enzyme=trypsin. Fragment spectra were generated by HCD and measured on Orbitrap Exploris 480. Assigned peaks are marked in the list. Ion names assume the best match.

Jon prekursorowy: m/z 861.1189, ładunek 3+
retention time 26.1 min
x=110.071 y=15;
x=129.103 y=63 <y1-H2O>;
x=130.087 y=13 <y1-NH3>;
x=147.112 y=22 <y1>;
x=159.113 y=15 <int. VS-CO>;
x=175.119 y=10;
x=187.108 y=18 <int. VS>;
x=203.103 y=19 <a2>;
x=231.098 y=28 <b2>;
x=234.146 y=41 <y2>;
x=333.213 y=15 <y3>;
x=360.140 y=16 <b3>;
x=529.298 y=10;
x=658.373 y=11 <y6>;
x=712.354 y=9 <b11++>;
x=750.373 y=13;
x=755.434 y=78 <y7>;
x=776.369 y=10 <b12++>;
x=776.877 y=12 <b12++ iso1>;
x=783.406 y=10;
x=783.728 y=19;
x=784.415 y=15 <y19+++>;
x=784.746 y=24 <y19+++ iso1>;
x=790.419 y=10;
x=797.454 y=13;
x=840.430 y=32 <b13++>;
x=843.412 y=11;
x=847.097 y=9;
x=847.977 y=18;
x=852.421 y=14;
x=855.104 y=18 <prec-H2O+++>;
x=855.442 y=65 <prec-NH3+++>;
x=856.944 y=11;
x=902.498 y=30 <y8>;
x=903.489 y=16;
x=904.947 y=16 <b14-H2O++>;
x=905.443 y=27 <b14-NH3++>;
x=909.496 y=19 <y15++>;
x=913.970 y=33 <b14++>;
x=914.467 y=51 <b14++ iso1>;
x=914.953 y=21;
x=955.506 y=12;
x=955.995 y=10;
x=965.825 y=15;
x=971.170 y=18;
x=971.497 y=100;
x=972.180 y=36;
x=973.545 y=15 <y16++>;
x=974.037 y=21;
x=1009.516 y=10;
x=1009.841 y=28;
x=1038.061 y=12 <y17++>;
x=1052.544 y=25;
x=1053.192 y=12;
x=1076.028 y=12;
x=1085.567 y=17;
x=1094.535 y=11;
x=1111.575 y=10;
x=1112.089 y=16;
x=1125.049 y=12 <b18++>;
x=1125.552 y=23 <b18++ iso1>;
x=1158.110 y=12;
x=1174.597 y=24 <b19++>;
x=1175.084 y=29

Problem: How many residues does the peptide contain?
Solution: Its length is 21 residues.

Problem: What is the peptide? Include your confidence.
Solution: TEEFEKFREQVQKFPPEVVSK (secure)